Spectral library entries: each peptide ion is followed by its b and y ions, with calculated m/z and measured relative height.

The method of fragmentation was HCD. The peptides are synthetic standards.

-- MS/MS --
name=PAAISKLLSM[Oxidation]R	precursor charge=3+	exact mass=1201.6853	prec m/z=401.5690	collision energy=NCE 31
质荷比	相对强度	归属
169.10	646	b2+
175.12	911	y1+
240.13	676	b3+
284.68	88	b6++
318.18	29	y5++
322.15	59	y2+
341.22	206	b7++
353.22	294	b4+
382.23	118	y6++
397.76	29	b8++
409.19	823	y3+
425.74	353	y7++
440.25	206	b5+
482.29	235	y8++
517.80	441	y9++
522.27	999	y4+
553.32	617	y10++
568.35	147	b6+
635.35	588	y5+
681.43	29	b7+
763.45	118	y6+
850.48	294	y7+

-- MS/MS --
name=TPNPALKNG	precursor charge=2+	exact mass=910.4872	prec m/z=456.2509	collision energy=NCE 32
质荷比	相对强度	归属
190.08	160	y2+
199.11	410	b2+
300.18	260	y6++
313.15	100	b3+
318.18	280	y3+
405.73	360	y8++
431.26	150	y4+
481.24	70	b5+
502.30	100	y5+
594.32	90	b6+
599.35	999	y6+
713.39	250	y7+

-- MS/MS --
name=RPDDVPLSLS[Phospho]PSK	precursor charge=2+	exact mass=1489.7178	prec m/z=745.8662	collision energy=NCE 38
质荷比	相对强度	归属
147.11	290	y1+
234.14	240	y2+
254.16	220	b2+
331.20	519	y3+
340.67	80	b6++
369.19	320	b3+
484.22	999	b4+
583.28	509	b5+
680.34	60	b6+
793.42	579	b7+
880.45	549	b8+
993.54	150	b9+

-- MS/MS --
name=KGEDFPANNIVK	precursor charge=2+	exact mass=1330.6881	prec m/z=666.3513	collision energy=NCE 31
质荷比	相对强度	归属
147.11	791	y1+
186.12	135	b2+
246.18	687	y2+
315.17	177	b3+
359.27	52	y3+
430.19	541	b4+
473.31	73	y4+
487.22	572	b9++
543.76	177	b10++
577.26	489	b5+
587.35	62	y5+
745.35	135	b7+
755.44	999	y7+
859.39	291	b8+
902.51	551	y8+
973.44	729	b9+
1017.54	177	y9+
1086.52	406	b10+
1146.58	135	y10+
1185.59	239	b11+
1203.60	530	y11+

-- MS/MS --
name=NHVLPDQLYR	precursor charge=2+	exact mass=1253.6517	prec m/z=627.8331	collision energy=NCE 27
质荷比	相对强度	归属
175.12	40	y1+
252.11	999	b2+
338.18	20	y2+
351.18	779	b3+
464.26	290	b4+
570.81	200	y9++
579.32	170	y4+
676.34	30	b6+
694.35	30	y5+
791.40	949	y6+
904.49	859	y7+
917.48	10	b8+
1003.56	659	y8+

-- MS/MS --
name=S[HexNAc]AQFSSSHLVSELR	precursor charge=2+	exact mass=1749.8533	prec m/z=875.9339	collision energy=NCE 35
质荷比	相对强度	归属
175.12	130	y1+
288.20	490	y2+
504.28	519	y4+
557.80	100	y10++
603.35	470	y5+
631.33	130	y11++
716.43	400	y6+
853.49	290	y7+
940.52	390	y8+
1027.55	490	y9+
1114.59	999	y10+
1261.65	719	y11+

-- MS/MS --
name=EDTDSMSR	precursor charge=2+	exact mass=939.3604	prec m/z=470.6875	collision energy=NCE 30
质荷比	相对强度	归属
175.12	150	y1+
245.08	120	b2+
262.15	490	y2+
393.19	380	y3+
480.22	999	y4+
595.25	649	y5+
696.30	440	y6+
811.33	120	y7+